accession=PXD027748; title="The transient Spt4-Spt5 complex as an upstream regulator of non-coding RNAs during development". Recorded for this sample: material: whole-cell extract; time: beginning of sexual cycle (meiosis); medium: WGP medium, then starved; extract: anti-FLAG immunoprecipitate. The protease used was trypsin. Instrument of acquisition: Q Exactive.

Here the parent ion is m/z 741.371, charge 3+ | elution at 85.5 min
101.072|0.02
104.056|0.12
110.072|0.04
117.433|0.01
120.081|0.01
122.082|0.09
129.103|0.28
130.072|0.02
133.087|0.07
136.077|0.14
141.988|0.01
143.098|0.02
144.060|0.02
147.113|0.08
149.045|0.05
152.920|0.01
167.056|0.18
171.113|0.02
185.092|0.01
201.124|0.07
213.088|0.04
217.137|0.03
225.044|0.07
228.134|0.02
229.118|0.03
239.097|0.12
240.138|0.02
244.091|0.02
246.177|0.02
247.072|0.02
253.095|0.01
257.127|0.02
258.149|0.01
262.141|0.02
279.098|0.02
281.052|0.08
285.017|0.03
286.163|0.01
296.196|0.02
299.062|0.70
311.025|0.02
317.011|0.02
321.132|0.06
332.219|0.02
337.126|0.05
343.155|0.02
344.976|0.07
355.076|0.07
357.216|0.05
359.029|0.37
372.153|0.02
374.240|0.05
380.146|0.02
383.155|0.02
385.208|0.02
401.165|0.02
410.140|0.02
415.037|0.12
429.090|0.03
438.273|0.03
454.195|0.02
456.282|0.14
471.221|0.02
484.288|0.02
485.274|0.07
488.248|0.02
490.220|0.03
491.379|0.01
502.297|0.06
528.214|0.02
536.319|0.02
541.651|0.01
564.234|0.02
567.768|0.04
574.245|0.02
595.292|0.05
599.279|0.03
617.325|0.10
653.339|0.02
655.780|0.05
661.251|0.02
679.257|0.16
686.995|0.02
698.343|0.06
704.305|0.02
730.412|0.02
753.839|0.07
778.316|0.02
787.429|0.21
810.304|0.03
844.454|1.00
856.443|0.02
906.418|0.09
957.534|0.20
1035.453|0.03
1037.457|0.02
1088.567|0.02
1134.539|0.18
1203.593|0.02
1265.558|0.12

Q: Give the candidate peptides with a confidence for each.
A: VEKVPDSTYDMIGGLDQQVK
Chance of being right: 0.99

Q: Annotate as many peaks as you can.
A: y8 844.454, y1-H2O 129.103, y7 787.429, y9 957.534, b10 1134.539, PDSTYD internal 679.257, b4 456.282, imm. Y 136.077, b11 1265.558, y5 617.325, y1 147.113, y4-NH3 485.274, a2 201.124, y4 502.297, b3 357.216, y3 374.240, b10^2 567.768, b2 229.118, b4-H2O 438.273, y11 1203.593, y10 1088.567, y6 730.412, DQQV internal 471.221, b8 856.443, PDST internal 401.165, DQQ internal 372.153, TYD internal 380.146, y4-H2O 484.288, y2 246.177, imm. Q 101.072, IGG internal 228.134, y7-H2O^2 385.208, YDM internal 410.140

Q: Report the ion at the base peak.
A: m/z 844.454 is labelled y8, which refers to the last 8 residues (GGLDQQVK), charge 1+.

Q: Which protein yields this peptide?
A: AAA+ ATPase domain-containing protein (GSPATT00018329001, A0DM44), residues 127 to 146 (shared; other genes: 3).